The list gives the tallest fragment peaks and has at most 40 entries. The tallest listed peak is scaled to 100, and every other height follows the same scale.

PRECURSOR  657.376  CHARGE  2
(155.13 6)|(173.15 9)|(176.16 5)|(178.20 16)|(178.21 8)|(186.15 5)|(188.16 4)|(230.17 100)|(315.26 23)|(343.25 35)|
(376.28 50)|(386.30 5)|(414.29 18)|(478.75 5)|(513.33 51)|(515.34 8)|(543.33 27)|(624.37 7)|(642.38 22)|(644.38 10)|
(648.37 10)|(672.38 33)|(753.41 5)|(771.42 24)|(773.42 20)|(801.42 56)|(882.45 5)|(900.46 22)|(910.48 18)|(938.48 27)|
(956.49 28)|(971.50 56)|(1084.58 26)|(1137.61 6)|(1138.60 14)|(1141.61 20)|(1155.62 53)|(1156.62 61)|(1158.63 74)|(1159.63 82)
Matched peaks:
230.17,whole tag
801.42,b5
971.50,y6
513.33,y2
376.28,y1
343.25,b1
672.38,b4
938.48,b6
543.33,b3
771.42,y4
315.26,a1
900.46,y5
642.38,y3
773.42,a5
414.29,b2
910.48,a6
644.38,a4
648.37,parent-H2O^2
515.34,a3
624.37,y3-H2O
753.41,y4-H2O
882.45,y5-H2O
386.30,a2
Best hit: [+229.1629]-LAEEEHK[+229.1629] 0.99
Calculated mass: 1312.7393 Da
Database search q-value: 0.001
Residues whose order the peaks leave open: none

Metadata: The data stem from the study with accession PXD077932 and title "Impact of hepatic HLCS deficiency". The sample originates from Mus musculus. Sample conditions: run type: fraction series; material: liver; genotype: Hlcs floxed; time: 24 h fasted; tmt mix: eGFP-injected control and iCre-injected Hlcs liver knockout; fraction: 19. Digestion protease: trypsin. Mass spectrometer Orbitrap Fusion Lumos, fragmentation HCD.